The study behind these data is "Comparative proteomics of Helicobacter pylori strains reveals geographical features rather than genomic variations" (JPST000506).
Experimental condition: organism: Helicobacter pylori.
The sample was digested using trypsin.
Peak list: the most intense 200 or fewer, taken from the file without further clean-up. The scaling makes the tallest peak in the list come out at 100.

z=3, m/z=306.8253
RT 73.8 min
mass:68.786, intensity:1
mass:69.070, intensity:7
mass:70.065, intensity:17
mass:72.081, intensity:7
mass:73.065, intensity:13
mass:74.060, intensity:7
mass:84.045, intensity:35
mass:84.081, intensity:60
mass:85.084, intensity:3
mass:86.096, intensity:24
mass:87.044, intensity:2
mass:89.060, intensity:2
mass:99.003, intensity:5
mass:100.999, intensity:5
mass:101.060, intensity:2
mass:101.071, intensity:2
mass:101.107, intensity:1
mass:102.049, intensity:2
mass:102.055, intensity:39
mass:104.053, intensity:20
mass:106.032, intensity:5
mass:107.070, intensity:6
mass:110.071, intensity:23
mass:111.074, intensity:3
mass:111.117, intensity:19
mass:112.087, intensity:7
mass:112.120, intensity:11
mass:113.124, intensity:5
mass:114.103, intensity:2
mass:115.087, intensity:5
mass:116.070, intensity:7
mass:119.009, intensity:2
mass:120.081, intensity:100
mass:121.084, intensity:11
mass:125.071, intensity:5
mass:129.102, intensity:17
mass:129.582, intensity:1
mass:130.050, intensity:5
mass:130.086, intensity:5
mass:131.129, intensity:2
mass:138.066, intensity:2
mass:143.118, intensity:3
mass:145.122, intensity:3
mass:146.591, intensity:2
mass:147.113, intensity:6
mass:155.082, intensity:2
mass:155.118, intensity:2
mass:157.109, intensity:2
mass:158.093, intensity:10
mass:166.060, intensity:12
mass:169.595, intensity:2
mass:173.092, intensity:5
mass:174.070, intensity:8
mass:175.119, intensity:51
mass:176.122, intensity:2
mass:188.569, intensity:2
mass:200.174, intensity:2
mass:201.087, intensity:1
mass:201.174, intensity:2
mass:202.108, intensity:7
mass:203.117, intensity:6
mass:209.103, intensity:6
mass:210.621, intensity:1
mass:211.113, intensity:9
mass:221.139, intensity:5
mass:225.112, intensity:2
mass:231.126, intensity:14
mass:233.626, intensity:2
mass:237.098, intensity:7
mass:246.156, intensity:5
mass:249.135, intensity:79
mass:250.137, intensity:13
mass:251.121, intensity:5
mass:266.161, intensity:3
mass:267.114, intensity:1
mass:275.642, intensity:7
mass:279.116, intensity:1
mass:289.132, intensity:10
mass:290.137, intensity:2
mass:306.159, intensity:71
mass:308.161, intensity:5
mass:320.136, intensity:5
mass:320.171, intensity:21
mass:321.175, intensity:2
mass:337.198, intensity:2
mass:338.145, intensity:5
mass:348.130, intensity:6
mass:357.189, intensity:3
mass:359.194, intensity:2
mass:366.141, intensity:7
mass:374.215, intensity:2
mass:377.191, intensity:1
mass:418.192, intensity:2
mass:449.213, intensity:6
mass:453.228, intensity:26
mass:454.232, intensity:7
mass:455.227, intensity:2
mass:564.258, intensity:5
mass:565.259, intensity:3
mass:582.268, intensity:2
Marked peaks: 175.119 (y1); 453.228 (y3); 582.268 (y4); 266.161 (b2); 337.198 (b3); 233.626 (b4++); 157.109 (y1-H2O); 158.093 (y1-NH3); 289.132 (y2-NH3); 564.258 (y4-H2O); 249.135 (b2-NH3); 125.071 (b2-NH3++); 320.171 (b3-NH3); 449.213 (b4-NH3); 225.112 (b4-NH3++); 101.107 (a1); 173.092 (int(AE-CO)); 201.087 (int(AE)); 209.103 (int(HA)); 251.121 (int(FM-CO)); 279.116 (int(FM)); 320.136 (int(HAE-H2O)); 338.145 (int(HAE)); 84.045 (imm(E-H2O)); 84.081 (imm(K-NH3)); 102.055 (imm(E)); 104.053 (imm(M)); 110.071 (imm(H)); 112.087 (imm(R-NH3)); 120.081 (imm(F)); 85.084 (imm(K-NH3) 13C); 111.074 (imm(H) 13C); 121.084 (imm(F) 13C); 176.122 (y1 13C); 250.137 (b2-NH3 13C); 290.137 (y2-NH3 13C); 321.175 (b3-NH3 13C); 454.232 (y3 13C); 565.259 (y4-H2O 13C)
Match: KHAEFMR [0.75]